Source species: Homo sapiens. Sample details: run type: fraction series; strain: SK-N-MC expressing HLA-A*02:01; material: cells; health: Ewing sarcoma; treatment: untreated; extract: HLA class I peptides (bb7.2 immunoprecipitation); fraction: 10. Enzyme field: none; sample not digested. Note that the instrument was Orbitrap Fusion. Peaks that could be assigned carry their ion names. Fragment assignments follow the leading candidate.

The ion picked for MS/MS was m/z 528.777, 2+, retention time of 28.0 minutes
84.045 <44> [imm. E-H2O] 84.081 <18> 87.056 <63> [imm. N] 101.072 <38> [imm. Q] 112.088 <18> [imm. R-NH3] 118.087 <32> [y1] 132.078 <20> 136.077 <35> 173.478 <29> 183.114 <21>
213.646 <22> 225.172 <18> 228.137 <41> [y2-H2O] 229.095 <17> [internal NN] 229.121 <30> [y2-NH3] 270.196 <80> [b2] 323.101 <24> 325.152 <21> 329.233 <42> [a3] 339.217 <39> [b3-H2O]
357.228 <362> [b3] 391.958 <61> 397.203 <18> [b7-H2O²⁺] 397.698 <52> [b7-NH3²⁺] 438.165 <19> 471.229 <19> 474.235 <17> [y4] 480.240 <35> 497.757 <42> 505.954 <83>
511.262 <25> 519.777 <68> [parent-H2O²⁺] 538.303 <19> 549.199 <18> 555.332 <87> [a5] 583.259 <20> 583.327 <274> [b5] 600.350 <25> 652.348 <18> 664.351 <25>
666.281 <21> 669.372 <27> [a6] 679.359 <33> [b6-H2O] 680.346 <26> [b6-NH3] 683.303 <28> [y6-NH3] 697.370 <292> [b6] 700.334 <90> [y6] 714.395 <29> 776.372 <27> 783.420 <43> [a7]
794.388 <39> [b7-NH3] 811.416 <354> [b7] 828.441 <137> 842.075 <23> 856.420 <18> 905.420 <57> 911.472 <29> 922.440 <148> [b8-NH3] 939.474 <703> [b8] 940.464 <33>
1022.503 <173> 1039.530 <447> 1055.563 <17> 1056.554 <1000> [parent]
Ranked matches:
1. RLSPENNQV 0.99
Theoretical neutral mass: 1055.5360 Da | Explained intensity: 72% | Backbone bonds with an ion: 6 of 8 | Source protein: Transcription initiation factor TFIID subunit 12 (TAF12, Q16514) | Measured neutral mass: 1055.539 Da | Order not shown by the fragments: R1-L2, P4-E5